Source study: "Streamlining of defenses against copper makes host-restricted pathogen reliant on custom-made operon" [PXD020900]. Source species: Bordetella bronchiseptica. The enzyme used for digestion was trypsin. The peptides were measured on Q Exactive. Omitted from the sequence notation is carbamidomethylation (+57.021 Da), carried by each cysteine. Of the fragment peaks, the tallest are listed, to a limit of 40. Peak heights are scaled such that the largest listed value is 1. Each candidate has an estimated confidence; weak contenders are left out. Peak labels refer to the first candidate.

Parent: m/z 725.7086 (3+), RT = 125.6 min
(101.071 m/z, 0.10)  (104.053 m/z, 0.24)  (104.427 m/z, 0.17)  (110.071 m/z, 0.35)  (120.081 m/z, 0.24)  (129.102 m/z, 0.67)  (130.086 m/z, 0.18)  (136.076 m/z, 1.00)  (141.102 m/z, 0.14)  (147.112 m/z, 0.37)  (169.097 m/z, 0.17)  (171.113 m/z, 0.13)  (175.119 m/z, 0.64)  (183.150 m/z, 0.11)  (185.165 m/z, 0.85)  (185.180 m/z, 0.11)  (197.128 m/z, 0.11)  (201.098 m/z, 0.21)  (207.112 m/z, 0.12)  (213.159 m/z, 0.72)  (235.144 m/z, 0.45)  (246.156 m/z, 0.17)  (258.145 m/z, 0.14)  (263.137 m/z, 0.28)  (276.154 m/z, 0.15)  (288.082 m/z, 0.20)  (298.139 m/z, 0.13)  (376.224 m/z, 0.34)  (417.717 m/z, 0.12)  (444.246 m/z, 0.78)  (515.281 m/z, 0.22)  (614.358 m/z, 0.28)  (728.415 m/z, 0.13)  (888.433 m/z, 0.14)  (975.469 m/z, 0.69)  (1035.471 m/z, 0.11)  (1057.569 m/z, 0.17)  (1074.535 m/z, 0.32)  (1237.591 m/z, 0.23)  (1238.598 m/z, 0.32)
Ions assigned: 444.25 y4, 129.10 y1-H2O, 147.11 y1, 104.05 M immonium, 515.28 y5, 130.09 y1-NH3, 1057.57 b11, 276.15 y2, 258.15 y5++, 101.07 Q immonium
Interpretation: KVVGELTAAGMTM[+15.9949]NQIAPAEK - 0.85 / something unlisted - 0.15
PTMs: oxidation on M13
Molecular formula: C92H159N25O31S2
Monoisotopic mass: 2174.1075 Da
Error: -1.6 ppm
Matched intensity: 25%
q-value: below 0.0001
Precursor neutral mass: 2174.104 Da
Probably co-isolated: IVYVSCNPGTLAR, charge 2, m/z 725.38; its peaks: 175.12 y1, 213.16 b2, 246.16 y2, 376.22 b3, 614.36 y6, 888.43 y8, 975.47 y9, 1074.54 y10, 1237.59 y11